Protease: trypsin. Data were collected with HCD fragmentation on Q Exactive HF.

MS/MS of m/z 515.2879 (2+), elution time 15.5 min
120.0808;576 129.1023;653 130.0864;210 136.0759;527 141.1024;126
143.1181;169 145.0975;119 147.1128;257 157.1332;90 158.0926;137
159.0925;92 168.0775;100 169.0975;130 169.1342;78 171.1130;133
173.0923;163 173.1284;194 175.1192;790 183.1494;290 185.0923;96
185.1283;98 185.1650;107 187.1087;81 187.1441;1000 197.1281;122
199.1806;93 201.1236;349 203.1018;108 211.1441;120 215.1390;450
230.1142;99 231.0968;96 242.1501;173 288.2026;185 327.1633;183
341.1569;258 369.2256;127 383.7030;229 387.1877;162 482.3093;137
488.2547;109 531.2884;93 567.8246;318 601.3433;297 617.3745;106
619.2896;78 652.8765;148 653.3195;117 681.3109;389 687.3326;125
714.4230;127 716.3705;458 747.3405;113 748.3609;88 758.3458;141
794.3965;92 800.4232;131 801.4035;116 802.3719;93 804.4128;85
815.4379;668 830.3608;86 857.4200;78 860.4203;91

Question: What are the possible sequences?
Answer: TLVDLQNAR (99%)

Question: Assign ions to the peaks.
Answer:
ion	m/z
a2	187.1441
y1	175.1192
y7	815.4379
y6	716.3705
b2	215.1390
y5	601.3433
y1-NH3	158.0926
b2-H2O	197.1281
y4	488.2547